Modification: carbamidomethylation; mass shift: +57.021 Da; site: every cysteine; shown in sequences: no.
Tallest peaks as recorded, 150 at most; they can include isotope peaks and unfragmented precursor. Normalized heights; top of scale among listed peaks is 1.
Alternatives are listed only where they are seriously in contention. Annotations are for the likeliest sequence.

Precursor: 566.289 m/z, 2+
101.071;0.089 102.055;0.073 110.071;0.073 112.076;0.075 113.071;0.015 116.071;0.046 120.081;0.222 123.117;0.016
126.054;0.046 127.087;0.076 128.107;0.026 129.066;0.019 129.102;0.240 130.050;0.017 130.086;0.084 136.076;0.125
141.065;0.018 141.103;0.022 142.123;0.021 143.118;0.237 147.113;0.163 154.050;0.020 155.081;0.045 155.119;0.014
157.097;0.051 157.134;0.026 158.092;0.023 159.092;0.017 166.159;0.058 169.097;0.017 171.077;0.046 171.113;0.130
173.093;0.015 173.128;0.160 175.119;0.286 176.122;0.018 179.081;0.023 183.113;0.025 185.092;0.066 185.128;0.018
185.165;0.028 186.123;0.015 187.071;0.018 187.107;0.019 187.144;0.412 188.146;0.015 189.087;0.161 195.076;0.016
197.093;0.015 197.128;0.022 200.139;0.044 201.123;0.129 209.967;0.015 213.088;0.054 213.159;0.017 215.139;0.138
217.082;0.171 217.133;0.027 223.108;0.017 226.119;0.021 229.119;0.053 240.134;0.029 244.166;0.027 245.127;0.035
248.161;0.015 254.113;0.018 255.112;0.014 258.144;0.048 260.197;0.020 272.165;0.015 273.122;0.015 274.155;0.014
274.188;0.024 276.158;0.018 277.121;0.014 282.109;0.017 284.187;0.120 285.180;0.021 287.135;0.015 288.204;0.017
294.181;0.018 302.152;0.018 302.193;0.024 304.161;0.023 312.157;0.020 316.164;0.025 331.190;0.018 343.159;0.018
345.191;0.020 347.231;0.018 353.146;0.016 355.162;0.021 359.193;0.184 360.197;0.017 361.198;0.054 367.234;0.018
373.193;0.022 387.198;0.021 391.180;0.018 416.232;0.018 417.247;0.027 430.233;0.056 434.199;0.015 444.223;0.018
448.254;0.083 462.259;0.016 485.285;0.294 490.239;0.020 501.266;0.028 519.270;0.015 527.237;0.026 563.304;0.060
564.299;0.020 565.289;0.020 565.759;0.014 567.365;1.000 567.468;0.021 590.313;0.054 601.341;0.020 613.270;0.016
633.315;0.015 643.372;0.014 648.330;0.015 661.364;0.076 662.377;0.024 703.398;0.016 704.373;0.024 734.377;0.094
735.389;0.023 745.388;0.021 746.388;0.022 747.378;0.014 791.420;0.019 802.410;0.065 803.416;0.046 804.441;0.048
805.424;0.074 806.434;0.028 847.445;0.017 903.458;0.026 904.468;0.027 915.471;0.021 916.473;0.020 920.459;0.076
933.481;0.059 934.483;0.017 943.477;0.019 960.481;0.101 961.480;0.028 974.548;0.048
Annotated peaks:
ion	m/z
y1	147.11
y3	359.19
y4	430.23
y5	501.27
y6	648.33
y7	745.39
y7^2+	373.19
y8	802.41
b2	217.08
y1-H2O	129.10
y1-NH3	130.09
b3-H2O	312.16
a2	189.09
imm E	102.06
imm F	120.08
y3 13C	360.20
y8 13C	803.42
First choice: SEIGPFAAPDK
Conf.: 99%
Also possible: none
Mods: none
Chemical formula: C51H78N12O17
Calculated monoisotopic mass: 1130.5608 Da
Share of listed intensity explained: 19%
Cleavages seen: 8 of 10
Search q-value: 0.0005
From protein: Acetyl-coenzyme A synthetase (PHATRDRAFT_bd645, B7S3P0)
Protein's organism: Phaeodactylum tricornutum
Precursor neutral mass: 1130.563 Da
Order not fixed by the main ion series: S1-E2, P9-D10

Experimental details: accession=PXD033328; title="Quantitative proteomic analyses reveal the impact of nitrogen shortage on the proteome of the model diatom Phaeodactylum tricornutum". Organism: Phaeodactylum tricornutum. Experimental condition: strain: Pt1 CCMP2561; material: cells; time: 7 days. The digesting enzyme was trypsin. Setup: Q Exactive HF, HCD.